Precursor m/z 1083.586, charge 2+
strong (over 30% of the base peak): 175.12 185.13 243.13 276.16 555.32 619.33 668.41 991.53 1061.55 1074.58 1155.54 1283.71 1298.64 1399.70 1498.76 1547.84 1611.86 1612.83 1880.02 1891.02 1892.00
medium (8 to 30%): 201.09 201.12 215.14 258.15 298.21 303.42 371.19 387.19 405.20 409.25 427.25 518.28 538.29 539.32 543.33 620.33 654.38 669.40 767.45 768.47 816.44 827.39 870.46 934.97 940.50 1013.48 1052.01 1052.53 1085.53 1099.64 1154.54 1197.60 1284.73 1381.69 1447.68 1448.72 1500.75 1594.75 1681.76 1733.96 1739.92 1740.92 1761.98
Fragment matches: 276.16 y_2 +EK, 405.20 y_3 +E, 518.28 y_4 +I, 619.33 y_5 +T, 827.39 y_7 +AD(na), 1013.48 y_9 +SV, 1197.60 y_11 +IA, 1298.64 y_12 +T, 1399.70 y_13 +T, 1498.76 y_14 +V, 1611.86 y_15 +L, 1739.92 y_16 +Q, 870.46 y_16^2, 934.97 y_17^2 +E, 991.53 y_18^2 +L, 185.13 b_2 +LA, 298.21 b_3 +L, 427.25 b_4 +E, 555.32 b_5 +Q, 668.41 b_6 +L, 767.45 b_7 +V, 1547.84 b_15, 1761.98 b_17 +TI, 1891.02 b_18 +E, 258.15 y_2-18, 387.19 y_3-18, 1381.69 y_13-18, 409.25 b_4-18, 538.29 b_5-17, 1733.96 a_17, 1074.58 prec-18^2, 201.12 internal VT, 215.14 internal TI, 243.13 internal LE, 371.19 internal LEQ, 1740.92 y_16+i
Ranked matches:
1. LALEQLVTTIASVADTIEEK, carrying a sodium ion in place of a proton (+21.982 Da) at an undetermined site [probable, 90%]

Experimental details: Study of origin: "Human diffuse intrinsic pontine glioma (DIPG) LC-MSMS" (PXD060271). The sample was obtained from Homo sapiens. Proteins were proteolysed with trypsin. Spectra were recorded on Q Exactive HF using HCD fragmentation.